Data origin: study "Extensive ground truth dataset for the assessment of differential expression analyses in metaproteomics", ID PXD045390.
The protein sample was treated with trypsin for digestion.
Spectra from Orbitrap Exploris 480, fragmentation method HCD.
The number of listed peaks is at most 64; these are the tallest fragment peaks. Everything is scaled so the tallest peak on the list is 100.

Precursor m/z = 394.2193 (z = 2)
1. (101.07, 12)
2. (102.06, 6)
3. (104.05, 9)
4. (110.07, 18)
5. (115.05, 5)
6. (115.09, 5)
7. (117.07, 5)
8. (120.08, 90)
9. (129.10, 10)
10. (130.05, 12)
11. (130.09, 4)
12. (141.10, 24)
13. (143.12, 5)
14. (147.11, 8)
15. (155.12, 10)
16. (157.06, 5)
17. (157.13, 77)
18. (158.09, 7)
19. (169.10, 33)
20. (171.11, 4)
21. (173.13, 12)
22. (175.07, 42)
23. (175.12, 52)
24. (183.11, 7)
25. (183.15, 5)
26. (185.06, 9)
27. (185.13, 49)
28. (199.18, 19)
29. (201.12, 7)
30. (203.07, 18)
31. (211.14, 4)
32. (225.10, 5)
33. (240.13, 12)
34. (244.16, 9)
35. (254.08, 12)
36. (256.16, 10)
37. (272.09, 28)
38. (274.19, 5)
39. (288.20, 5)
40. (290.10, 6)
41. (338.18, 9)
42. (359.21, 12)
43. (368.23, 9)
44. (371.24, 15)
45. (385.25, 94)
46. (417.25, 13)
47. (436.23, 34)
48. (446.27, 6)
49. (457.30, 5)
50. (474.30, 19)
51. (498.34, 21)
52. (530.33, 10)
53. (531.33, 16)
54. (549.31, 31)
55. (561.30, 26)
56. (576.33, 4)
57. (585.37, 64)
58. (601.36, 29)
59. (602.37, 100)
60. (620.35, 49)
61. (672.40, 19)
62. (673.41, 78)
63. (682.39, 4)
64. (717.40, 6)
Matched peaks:
  158.09 y1-NH3
  175.07 a2
  175.12 y1
  185.06 b2-H2O
  203.07 b2
  272.09 b3-H2O
  288.20 y2
  290.10 b3
  368.23 y3-NH3
  385.25 y3
  498.34 y4
  585.37 y5
  672.40 y6
Interpretation: DSSLPLR - 0.99
Mods: none | Molecular formula: C33H58N10O12 | Precursor mass error: +0.6 ppm | Matched intensity: 28% | Bond coverage: 6 of 6 | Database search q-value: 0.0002 | Observed mass: 786.424 Da
Looks chimeric with: APAIGFGR [z=2] - b2 169.10, b3 240.13, y4 436.23, y5 549.31, y6 620.35, y7 717.40